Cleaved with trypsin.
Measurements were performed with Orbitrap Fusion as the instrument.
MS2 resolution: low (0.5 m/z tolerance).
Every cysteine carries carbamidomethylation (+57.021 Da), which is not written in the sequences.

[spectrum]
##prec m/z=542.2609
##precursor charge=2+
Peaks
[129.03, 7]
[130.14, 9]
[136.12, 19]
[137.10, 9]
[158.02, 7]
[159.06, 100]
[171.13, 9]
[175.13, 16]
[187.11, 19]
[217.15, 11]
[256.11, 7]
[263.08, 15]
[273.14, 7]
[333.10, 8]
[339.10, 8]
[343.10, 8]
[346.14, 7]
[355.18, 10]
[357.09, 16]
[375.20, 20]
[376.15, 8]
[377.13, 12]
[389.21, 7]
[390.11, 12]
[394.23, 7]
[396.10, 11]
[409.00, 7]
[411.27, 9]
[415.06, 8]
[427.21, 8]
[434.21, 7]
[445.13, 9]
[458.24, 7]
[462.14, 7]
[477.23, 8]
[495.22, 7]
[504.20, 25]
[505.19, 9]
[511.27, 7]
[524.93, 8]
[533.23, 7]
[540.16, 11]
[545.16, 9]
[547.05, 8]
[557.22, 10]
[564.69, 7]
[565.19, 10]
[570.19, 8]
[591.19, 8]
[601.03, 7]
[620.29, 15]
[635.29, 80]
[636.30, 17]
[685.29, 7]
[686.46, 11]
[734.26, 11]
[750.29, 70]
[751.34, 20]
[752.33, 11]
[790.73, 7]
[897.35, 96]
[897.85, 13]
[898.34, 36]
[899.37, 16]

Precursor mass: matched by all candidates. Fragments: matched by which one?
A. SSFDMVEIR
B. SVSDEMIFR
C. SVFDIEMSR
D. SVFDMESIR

D; SVFDMESIR. Count the b and y ions that match: 1 for A, 4 for B, 6 for C and 8 for D.

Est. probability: 99%
Peaks accounted for: y1 = 175.13; y3 = 375.20; y4 = 504.20; y5 = 635.29; y6 = 750.29; y7 = 897.35; b2 = 187.11; y1-NH3 = 158.02; a2 = 159.06; parent-H2O^2 = 533.23; y4+i = 505.19; y5+i = 636.30; y6+i = 751.34